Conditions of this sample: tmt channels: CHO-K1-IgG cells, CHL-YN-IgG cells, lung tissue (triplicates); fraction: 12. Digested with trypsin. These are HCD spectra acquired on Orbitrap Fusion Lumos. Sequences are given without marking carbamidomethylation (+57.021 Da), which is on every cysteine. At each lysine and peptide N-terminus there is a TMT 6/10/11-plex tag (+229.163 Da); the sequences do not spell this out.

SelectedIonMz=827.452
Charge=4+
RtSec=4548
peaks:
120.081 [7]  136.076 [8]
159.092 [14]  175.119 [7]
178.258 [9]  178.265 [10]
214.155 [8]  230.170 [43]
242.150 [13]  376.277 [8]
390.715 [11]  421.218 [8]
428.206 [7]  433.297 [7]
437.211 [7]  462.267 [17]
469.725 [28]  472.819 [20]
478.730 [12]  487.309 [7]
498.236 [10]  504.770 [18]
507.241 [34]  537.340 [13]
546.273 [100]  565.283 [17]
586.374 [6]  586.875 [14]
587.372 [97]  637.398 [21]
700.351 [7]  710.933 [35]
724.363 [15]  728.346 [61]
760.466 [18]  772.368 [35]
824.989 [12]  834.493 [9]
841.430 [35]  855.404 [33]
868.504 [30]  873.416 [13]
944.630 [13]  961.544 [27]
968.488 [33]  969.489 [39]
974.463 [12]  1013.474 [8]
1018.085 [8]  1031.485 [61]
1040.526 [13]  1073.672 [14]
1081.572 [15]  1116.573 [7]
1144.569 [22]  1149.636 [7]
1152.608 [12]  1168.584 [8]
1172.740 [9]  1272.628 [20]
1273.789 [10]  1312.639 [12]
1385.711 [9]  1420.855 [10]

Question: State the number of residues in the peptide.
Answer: Number of residues: 25.

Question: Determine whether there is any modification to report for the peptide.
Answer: No, there is none to report.

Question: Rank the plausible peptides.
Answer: GGSDPETTGIQIWSEVFTVEKPGGK, 0.99

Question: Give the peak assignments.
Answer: 120.081 F immonium, 159.092 W immonium, 214.155 internal IQ-CO, 230.170 whole tag, 242.150 internal IQ, 376.277 y1, 433.297 y2, 472.819 y5++, 487.309 internal EK, 537.340 y6++, 546.273 b4, 586.374 internal VEK, 586.875 y7++, 587.372 y4, 637.398 y8++, 710.933 y9++, 760.466 y10++, 772.368 b6, 824.989 y11++, 855.404 b7-H2O, 868.504 y12++, 873.416 b7, 944.630 y5, 961.544 y13++, 974.463 b8, 1013.474 b9-H2O, 1018.085 y14++, 1031.485 b9, 1073.672 y6, 1116.573 a10, 1144.569 b10, 1172.740 y7, 1272.628 b11, 1273.789 y8, 1385.711 b12, 1420.855 y9

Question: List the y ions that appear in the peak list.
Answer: y1, y2, y4, y5, y6, y7, y8, y9, y10, y11, y12, y13 and y14.